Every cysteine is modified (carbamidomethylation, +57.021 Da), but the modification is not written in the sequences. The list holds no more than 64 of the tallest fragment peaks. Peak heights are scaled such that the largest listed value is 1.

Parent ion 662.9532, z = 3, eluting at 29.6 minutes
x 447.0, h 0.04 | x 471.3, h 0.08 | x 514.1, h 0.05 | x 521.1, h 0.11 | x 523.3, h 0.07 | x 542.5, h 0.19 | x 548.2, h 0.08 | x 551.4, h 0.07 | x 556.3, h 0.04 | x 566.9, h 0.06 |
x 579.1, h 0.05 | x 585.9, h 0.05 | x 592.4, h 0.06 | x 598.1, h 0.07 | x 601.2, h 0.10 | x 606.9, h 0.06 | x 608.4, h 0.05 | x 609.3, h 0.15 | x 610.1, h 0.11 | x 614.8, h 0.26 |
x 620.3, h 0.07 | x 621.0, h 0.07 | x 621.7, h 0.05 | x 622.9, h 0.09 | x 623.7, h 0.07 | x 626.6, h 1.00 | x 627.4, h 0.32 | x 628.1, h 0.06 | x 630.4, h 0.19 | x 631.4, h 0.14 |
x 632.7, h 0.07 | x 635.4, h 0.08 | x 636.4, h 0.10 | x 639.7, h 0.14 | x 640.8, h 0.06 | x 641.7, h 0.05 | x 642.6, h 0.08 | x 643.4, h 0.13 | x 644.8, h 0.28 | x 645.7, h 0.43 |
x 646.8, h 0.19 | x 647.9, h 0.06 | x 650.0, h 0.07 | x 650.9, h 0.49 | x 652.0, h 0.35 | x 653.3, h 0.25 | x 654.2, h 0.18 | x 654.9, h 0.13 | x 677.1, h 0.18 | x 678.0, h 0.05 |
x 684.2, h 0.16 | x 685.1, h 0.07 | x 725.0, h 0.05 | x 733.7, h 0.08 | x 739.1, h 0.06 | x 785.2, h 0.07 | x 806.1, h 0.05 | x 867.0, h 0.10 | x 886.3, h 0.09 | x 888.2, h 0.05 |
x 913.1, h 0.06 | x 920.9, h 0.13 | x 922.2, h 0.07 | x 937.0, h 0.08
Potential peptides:
#1 LHTEDEESCTTYNM[+15.9949]LK	0.99
PTMs: oxidation on M14 | Theoretical neutral mass: 1985.8347 Da | Error: +1.6 ppm | Share of listed intensity explained: 10% | Bonds covered: 5 of 15 | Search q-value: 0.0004 | Neutral mass: 1985.838 Da | Stretches of unproven order: L1-S8, N13-L15
Ions assigned:
mz,ion
521.1,y4
684.2,y5 +Y
886.3,y7 +TT
471.3,b8^2+
733.7,b12^2+
920.9,b15^2+ +NM[+15.9949]L
643.4,b11-H2O^2+
685.1,y5 iso1

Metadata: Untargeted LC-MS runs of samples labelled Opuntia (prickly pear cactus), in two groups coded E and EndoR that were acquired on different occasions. The enzyme used for digestion was trypsin. Fragmentation technique: CID. Fragment m/z values are accurate only to about 0.5.